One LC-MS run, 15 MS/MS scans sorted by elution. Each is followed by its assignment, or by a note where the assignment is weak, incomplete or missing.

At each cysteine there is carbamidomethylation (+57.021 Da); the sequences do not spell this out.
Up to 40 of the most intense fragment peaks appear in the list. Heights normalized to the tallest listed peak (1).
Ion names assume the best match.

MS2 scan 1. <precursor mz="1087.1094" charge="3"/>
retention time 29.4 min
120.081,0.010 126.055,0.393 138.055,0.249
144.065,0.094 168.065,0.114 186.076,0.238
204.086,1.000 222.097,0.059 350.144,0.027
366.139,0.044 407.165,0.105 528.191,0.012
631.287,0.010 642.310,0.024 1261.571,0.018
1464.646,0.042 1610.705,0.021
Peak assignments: nothing assigned
Ranking: unidentified

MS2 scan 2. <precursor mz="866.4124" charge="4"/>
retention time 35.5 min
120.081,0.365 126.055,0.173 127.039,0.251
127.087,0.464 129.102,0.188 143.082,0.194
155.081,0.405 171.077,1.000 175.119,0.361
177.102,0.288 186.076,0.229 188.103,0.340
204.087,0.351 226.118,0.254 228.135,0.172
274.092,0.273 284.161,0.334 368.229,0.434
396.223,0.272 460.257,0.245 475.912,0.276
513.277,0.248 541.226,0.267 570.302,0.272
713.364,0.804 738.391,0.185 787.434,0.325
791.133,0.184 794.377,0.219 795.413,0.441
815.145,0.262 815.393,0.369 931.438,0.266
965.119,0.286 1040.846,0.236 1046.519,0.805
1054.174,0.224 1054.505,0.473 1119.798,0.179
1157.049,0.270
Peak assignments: nothing assigned
Ranking: not identified

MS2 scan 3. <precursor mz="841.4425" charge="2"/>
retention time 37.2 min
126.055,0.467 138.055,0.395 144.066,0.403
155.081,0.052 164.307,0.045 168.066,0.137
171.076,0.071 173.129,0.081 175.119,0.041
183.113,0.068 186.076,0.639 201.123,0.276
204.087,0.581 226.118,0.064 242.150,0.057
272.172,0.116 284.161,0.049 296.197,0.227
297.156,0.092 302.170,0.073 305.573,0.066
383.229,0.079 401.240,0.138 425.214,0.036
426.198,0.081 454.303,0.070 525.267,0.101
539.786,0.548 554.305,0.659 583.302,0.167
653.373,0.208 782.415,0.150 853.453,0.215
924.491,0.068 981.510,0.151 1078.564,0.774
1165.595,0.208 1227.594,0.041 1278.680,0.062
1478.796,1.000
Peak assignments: 138.055 [HexNAc fragment oxonium], 144.066 [HexNAc fragment oxonium], 155.081 [internal-PG], 168.066 [HexNAc-2H2O oxonium], 173.129 [a2], 175.119 [y1], 183.113 [b2-H2O], 186.076 [HexNAc-H2O oxonium], 201.123 [b2], 204.087 [HexNAc oxonium], 226.118 [internal-QP], 272.172 [y2], 284.161 [internal-TIS-H2O], 296.197 [b3-H2O], 297.156 [internal-PGAA], 302.170 [internal-TIS], 383.229 [b4-H2O], 401.240 [b4], 426.198 [internal-PGAAE], 525.267 [internal-PGAAEV], 539.786 [y11^2], 554.305 [y5], 583.302 [y12^2], 653.373 [y6], 782.415 [y7], 853.453 [y8], 924.491 [y9], 981.510 [y10], 1078.564 [y11], 1165.595 [y12], 1278.680 [y13], 1478.796 [Y0]
Ranking:
  VTISPGAAEVPGQPR plus O-linked sugar of composition HexNAc1 (+203.079 Da), site not determined (confidence 90%)

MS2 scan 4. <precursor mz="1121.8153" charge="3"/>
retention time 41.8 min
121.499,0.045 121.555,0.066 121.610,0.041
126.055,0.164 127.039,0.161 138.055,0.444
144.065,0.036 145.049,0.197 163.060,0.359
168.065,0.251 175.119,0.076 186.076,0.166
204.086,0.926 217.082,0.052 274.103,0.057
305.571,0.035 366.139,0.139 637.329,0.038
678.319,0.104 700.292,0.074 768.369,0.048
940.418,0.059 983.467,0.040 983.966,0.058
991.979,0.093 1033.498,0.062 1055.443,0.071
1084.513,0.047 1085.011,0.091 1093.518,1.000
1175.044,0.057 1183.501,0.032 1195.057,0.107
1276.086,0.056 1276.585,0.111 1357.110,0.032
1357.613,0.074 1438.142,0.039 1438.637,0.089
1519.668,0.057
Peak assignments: nothing assigned
Ranking: no peptide assigned

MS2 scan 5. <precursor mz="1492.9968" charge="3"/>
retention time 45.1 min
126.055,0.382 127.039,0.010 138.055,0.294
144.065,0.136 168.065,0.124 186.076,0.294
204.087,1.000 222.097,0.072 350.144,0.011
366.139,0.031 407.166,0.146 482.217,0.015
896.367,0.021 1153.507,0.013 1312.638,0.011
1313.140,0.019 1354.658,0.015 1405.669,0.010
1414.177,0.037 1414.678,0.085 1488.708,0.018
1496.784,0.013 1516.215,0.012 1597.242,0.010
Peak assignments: nothing assigned
Ranking: none found

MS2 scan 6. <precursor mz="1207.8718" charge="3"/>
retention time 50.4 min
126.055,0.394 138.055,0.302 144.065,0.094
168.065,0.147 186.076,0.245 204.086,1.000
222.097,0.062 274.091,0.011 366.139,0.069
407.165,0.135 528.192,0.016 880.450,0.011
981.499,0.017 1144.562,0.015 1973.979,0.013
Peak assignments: nothing assigned
Ranking: not identified

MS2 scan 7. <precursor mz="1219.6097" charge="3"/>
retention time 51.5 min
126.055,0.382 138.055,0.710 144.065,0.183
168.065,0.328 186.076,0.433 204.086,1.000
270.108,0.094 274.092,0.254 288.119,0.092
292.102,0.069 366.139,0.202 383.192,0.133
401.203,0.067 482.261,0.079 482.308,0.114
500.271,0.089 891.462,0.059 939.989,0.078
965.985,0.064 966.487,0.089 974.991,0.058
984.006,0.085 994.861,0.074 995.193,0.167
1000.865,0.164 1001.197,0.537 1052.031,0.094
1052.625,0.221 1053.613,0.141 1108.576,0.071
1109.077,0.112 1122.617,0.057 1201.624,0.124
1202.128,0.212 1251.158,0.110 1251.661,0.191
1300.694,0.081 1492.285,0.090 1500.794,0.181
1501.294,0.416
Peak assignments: nothing assigned
Ranking: no peptide assigned

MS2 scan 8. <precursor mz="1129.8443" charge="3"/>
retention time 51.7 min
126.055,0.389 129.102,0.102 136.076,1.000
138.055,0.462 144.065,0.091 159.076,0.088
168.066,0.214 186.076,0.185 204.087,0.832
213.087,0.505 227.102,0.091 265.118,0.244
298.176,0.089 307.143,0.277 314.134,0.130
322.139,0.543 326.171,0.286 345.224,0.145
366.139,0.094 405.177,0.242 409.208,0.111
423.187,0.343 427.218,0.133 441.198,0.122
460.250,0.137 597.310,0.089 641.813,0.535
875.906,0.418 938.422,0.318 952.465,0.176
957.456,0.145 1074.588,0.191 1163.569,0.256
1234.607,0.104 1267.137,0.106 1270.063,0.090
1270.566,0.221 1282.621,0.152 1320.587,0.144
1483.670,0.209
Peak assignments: nothing assigned
Ranking: no peptide assigned

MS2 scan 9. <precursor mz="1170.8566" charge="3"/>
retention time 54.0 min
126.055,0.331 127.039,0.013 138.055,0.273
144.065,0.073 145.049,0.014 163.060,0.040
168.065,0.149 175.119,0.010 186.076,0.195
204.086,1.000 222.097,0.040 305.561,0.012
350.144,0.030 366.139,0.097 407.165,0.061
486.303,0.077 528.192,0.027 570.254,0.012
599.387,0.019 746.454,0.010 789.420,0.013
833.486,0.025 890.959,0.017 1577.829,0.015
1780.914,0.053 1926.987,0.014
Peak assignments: 138.055 [HexNAc fragment oxonium], 144.065 [HexNAc fragment oxonium], 168.065 [HexNAc-2H2O oxonium], 175.119 [y1], 186.076 [HexNAc-H2O oxonium], 204.086 [HexNAc oxonium], 366.139 [HexHexNAc oxonium], 486.303 [y4], 528.192 [Hex2HexNAc oxonium], 599.387 [y5], 746.454 [y6], 789.420 [Y0^2], 833.486 [y7], 890.959 [Y1^2], 1577.829 [Y0], 1780.914 [Y1], 1926.987 [Y1+Fuc]
Ranking:
  MIEN(+1930.69)GSLSFLPTLR selected as M+2 (confidence 90%)

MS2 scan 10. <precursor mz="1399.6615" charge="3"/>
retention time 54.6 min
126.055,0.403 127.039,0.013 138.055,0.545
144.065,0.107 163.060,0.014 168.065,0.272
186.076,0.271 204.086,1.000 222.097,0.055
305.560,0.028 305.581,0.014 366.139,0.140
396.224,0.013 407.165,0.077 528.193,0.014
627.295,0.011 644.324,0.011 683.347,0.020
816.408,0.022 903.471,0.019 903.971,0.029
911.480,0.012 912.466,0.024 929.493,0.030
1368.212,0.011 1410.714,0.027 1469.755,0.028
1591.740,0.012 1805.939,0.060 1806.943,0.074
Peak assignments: nothing assigned
Ranking: unknown

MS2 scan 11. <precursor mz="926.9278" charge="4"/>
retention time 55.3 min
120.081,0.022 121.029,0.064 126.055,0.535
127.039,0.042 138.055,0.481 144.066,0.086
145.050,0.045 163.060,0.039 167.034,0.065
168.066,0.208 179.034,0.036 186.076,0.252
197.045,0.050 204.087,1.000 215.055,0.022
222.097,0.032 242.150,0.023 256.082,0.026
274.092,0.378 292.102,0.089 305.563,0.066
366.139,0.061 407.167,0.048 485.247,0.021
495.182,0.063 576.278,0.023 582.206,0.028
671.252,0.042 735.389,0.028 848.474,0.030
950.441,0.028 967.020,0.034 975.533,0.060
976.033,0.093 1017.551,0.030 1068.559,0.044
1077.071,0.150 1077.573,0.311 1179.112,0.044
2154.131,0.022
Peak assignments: 120.081 [immonium F], 138.055 [HexNAc fragment oxonium], 144.066 [HexNAc fragment oxonium], 168.066 [HexNAc-2H2O oxonium], 186.076 [HexNAc-H2O oxonium], 204.087 [HexNAc oxonium], 366.139 [HexHexNAc oxonium], 485.247 [y4], 576.278 [b5], 735.389 [y6], 848.474 [y7], 975.533 [Y0^2], 976.033 [Y0^2+i], 1077.071 [Y1^2], 1077.573 [Y1^2+i]
Ranking:
  NSFNISNLLVLHLSHNK carrying about 1753 Da of N-glycan of unsettled composition, taking the precursor as the M+2 isotope peak (confidence 90%)

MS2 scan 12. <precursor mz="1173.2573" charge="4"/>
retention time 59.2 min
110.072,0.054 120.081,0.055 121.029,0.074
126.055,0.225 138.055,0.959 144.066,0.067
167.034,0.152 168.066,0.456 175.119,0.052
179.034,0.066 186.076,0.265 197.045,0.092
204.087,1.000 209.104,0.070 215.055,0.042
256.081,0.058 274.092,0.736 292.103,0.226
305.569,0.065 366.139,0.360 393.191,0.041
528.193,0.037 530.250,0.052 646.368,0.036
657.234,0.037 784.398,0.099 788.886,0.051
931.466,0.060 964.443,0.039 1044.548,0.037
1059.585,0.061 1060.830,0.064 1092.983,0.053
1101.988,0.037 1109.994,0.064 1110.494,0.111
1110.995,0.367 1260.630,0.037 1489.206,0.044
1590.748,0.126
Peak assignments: 110.072 [immonium H], 120.081 [immonium F], 138.055 [HexNAc fragment oxonium], 144.066 [HexNAc fragment oxonium], 168.066 [HexNAc-2H2O oxonium], 175.119 [y1], 186.076 [HexNAc-H2O oxonium], 204.087 [HexNAc oxonium], 209.104 [b2], 274.092 [NeuAc-H2O oxonium], 292.103 [NeuAc oxonium], 366.139 [HexHexNAc oxonium], 393.191 [y3], 528.193 [Hex2HexNAc oxonium], 530.250 [y4], 657.234 [HexHexNAcNeuAc oxonium], 784.398 [b7], 931.466 [b8], 1044.548 [b9], 1060.830 [Y1^3], 1260.630 [b11], 1489.206 [Y0^2], 1590.748 [Y1^2]
Ranking:
  HAELSFVFLTDGVTGN(+1710.60)DSLEESVHSMR selected as M+2 (confidence 90%)

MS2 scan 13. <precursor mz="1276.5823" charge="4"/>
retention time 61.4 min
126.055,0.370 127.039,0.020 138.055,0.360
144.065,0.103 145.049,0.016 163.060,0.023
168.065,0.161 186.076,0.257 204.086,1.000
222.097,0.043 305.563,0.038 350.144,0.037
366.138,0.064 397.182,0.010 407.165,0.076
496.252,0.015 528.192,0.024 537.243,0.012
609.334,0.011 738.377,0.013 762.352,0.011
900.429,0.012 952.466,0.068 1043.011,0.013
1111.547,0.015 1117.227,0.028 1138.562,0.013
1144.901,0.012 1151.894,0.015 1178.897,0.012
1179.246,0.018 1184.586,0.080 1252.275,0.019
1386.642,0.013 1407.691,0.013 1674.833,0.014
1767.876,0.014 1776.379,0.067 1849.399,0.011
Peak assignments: 138.055 [HexNAc fragment oxonium], 144.065 [HexNAc fragment oxonium], 168.065 [HexNAc-2H2O oxonium], 186.076 [HexNAc-H2O oxonium], 204.086 [HexNAc oxonium], 366.138 [HexHexNAc oxonium], 397.182 [internal-PNNA], 496.252 [b5], 528.192 [Hex2HexNAc oxonium], 537.243 [y5], 609.334 [b6], 738.377 [b7], 762.352 [y13^2], 900.429 [y15^2], 1043.011 [y18^2], 1184.586 [Y1^3], 1252.275 [Y2^3], 1386.642 [y12], 1674.833 [Y0^2], 1776.379 [Y1^2], 1849.399 [Y1+Fuc^2]
Ranking:
  VPNNALEGLENLTALYLHHNEIQEVGSSMR with an N-glycan of about 1753 Da, composition not settled, taking the precursor as the M+2 isotope peak (confidence 90%)

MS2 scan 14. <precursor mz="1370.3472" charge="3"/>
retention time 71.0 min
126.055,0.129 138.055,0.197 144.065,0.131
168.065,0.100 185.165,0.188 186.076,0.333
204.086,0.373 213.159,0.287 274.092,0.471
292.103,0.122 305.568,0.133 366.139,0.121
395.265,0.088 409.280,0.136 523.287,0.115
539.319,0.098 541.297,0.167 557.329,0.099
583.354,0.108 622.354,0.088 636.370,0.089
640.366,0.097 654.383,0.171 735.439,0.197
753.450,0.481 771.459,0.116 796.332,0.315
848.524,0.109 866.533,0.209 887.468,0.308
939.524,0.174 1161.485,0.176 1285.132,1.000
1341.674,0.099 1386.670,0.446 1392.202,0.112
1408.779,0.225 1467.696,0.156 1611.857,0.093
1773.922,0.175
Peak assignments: nothing assigned
Ranking: not identified

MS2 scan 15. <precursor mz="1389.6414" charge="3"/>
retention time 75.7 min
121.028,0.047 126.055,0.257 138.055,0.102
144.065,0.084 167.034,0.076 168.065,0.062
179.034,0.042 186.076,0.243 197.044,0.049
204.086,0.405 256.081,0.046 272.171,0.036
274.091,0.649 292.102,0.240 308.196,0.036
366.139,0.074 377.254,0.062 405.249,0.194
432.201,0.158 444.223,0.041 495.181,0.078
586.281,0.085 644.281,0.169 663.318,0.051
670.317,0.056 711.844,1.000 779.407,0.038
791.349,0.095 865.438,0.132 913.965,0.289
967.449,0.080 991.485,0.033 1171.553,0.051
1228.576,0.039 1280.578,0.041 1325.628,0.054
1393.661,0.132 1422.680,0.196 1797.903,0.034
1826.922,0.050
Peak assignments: nothing assigned
Ranking: no peptide assigned

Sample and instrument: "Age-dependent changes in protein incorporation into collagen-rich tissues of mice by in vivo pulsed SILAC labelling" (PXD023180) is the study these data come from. The sample analysed here came from Mus musculus. Male mice were fed a heavy-lysine SILAC diet for 3-week pulses at different ages (weaning to 7 weeks, with or without a 3-week light chase; 12–15 weeks; 42–45 weeks). The study measured new protein incorporation into cartilage, bone, skin and plasma to follow proteome turnover during skeletal growth and ageing. Sample details: treatment: pulsed SILAC heavy lysine diet. The proteins underwent trypsin digestion. Fragmented using HCD.